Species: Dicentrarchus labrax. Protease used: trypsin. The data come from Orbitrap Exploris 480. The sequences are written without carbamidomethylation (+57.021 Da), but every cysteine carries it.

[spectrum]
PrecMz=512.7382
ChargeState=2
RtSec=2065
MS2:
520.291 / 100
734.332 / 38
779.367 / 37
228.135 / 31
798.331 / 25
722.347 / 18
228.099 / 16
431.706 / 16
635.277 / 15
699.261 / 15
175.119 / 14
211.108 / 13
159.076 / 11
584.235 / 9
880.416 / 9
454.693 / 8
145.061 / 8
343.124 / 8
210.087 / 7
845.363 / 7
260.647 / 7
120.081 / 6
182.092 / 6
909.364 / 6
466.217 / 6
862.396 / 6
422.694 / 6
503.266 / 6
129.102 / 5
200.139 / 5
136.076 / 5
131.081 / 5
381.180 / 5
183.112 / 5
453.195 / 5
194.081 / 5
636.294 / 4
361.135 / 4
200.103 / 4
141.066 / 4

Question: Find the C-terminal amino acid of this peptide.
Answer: R = arginine.

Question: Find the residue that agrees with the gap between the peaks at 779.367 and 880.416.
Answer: With a residue mass of 101.048, threonine (T) matches the gap of 101.049.

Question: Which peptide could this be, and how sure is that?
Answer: GSTGSDPTFR
Match confidence: confident

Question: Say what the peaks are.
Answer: 520.291 -> y4, 779.367 -> y7, 722.347 -> y6, 228.099 -> b3-H2O, 431.706 -> y8-H2O++, 175.119 -> y1, 159.076 -> internal-TG, 584.235 -> b7-H2O, 880.416 -> y8, 145.061 -> b2, 120.081 -> imm(F), 503.266 -> y4-NH3, 131.081 -> internal-TG-CO, 381.180 -> y7-H2O++, 361.135 -> internal-TGSD, 141.066 -> internal-TG-H2O

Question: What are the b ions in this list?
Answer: b2.